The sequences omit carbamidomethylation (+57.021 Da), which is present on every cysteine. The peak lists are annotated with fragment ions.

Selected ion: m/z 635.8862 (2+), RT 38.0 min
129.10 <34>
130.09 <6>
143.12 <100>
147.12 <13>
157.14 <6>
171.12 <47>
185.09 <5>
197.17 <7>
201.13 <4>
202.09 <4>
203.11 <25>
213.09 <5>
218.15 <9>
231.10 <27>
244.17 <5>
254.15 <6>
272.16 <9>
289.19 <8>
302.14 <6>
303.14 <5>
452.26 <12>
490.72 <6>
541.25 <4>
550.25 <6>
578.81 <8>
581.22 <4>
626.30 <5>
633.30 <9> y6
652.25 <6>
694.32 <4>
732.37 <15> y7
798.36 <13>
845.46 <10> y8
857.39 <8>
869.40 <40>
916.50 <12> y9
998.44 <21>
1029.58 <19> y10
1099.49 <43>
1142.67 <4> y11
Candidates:
1. KILAIVASNGER (0.90)
PTMs: none; Formula: C55H99N17O17; Theoretical neutral mass: 1269.7405 Da; Error: +13.7 ppm; Intensity explained: 12%; Cleavages seen: 6 of 11; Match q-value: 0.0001; Taxon: Brochothrix thermosphacta; Neutral mass: 1269.758 Da

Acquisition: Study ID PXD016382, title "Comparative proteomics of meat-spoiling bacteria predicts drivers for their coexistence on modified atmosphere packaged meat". The sample: material: bacterial cells; medium: meat simulation medium; time: exponential growth phase. Enzyme: trypsin. Measured on Q Exactive HF-X (HCD).